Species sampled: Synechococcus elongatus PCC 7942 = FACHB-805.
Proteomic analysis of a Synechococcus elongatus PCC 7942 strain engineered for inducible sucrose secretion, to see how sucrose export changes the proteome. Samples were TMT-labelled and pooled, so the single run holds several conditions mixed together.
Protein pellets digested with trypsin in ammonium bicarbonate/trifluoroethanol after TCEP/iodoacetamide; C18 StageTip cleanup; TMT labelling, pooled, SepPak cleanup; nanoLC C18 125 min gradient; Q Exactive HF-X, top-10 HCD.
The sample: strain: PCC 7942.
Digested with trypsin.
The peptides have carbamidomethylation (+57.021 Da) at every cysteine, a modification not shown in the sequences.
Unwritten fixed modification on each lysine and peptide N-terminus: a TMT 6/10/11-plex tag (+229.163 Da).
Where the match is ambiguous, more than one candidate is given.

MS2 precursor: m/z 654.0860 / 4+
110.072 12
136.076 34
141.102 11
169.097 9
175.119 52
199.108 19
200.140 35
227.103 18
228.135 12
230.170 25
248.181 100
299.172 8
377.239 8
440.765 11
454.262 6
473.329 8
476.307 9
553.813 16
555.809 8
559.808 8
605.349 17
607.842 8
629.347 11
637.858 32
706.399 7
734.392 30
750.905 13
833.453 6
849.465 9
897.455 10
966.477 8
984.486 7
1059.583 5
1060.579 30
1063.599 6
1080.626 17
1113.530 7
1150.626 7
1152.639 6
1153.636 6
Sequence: FVEEYSEPEPAPEPARPQRR, 99%
Chemical formula: C113[13C]4H178N31[15N]O36; Monoisotopic mass: 2612.3186 Da; Precursor error: -1.4 ppm; Intensity explained: 54%; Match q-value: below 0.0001; Measured neutral mass: 2612.315 Da; Stretches of unproven order: P8-E9, P10-A11, P12-E13, P14-R19
Peak annotations:
mz,ion
175.119,y(1)
440.765,y(7)²⁺
553.813,y(9)²⁺
637.858,y(11)²⁺
750.905,y(13)²⁺
377.239,b(1)
476.307,b(2)
605.349,b(3)
734.392,b(4)
897.455,b(5)
984.486,b(6)
1113.530,b(7)
629.347,y(11)-NH3²⁺
966.477,b(6)-H2O
706.399,a(4)
141.102,int(PA-CO)
169.097,int(PA)
199.108,int(EP-CO)
227.103,int(EP)
136.076,immonium Y
230.170,intact tag